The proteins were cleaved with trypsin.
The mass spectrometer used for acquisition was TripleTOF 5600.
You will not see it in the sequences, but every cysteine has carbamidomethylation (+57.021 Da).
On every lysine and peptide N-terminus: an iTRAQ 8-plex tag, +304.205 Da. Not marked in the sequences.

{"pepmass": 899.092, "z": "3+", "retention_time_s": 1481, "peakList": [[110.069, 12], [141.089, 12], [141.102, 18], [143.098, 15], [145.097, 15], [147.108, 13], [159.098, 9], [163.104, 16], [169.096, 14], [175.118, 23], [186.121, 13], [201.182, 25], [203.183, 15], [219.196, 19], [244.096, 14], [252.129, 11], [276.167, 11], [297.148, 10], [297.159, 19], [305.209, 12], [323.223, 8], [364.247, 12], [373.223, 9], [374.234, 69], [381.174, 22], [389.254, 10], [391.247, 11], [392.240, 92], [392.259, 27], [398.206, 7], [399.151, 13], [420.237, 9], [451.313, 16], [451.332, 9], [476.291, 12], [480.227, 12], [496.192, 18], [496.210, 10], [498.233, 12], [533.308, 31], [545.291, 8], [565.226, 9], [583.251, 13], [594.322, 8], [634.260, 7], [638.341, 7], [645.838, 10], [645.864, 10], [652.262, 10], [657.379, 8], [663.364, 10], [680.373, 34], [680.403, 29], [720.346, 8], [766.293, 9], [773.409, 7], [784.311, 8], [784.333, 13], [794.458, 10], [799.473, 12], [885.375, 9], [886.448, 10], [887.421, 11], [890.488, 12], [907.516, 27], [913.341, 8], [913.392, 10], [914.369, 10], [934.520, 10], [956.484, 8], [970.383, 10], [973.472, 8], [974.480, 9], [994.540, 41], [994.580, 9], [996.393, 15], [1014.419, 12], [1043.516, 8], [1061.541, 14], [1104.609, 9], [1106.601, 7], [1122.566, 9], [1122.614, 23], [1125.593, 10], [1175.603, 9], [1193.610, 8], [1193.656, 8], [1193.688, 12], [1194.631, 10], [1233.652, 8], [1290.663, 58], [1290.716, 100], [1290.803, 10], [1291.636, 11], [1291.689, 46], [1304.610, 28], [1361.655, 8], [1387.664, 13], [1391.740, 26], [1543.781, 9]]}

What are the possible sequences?
SPPADDSSNETPAQSNIFGSITR
Match confidence: firm

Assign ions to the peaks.
* 392.240 = b_1
* 1290.663 = y_12
* 994.540 = y_9
* 680.373 = y_6
* 533.308 = y_5
* 1304.610 = b_10
* 907.516 = y_8
* 1391.740 = y_13
* 175.118 = y_1
* 297.159 = internal PAQ
* 399.151 = internal PADD
* 186.121 = y_3-18(2+)
* 890.488 = y_8-17
* 476.291 = y_4
* 498.233 = internal PAQSN
* 364.247 = a_1
* 276.167 = y_2
* 645.838 = y_12(2+)
* 389.254 = y_3
* 1175.603 = y_11-18
* 974.480 = b_7
* 657.379 = b_4
* 1193.610 = y_11
* 398.206 = internal TPAQ

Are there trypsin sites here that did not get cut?
None present.

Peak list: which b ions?
b1, b4, b7 and b10.